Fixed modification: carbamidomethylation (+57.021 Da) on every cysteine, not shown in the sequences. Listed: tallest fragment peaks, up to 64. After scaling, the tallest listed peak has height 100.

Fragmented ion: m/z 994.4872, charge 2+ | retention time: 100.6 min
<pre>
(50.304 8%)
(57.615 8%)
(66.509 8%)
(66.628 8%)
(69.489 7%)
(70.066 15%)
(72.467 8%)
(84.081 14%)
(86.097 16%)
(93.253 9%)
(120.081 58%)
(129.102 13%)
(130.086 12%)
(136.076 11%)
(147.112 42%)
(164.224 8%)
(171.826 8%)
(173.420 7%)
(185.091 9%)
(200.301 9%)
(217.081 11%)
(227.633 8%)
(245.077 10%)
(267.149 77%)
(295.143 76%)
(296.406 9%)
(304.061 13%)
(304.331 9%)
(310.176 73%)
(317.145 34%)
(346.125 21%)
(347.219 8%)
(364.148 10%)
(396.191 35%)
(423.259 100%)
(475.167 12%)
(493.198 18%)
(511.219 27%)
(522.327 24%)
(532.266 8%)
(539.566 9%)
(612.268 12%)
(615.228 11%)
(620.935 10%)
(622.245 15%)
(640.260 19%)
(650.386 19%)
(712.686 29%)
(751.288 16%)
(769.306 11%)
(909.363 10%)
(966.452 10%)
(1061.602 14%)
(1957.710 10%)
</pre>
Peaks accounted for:
* 423.259 = y3
* 267.149 = a2
* 295.143 = b2
* 310.176 = y2
* 120.081 = imm. F
* 147.112 = y1
* 396.191 = b3
* 511.219 = b4
* 522.327 = y4
* 346.125 = TDE internal
* 640.260 = b5
* 650.386 = y6
* 86.097 = imm. L/I
* 751.288 = b6-H2O
* 622.245 = b5-H2O
* 70.066 = imm. P
* 84.081 = imm. K-NH3
* 1061.602 = y10
* 129.102 = y1-H2O
* 130.086 = y1-NH3
* 612.268 = a5
* 475.167 = TDEE internal
* 769.306 = b6
* 217.081 = TD internal
* 136.076 = imm. Y
* 364.148 = FTD internal
* 909.363 = b8-H2O
* 245.077 = DE internal
Candidate peptides:
#1 FFTDEEGTPLSNGAVLYK: very strong, 99%
Modified residues: none
Precursor mass error: +1.2 ppm
Cleavages seen: 11 of 17
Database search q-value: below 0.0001
From protein: Argonaute (CNAG_04609, J9VW13)
Location: 214-231

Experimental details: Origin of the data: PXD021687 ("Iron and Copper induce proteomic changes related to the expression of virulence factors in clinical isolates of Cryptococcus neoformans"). The sample comes from Cryptococcus neoformans VNI. Experimental condition: strain: clinical isolate 2807 (VNI); material: cytoplasmic protein extract of yeast cells; medium: minimal medium. The peptides come from proteins digested with trypsin. For these measurements the instrument was Q Exactive HF.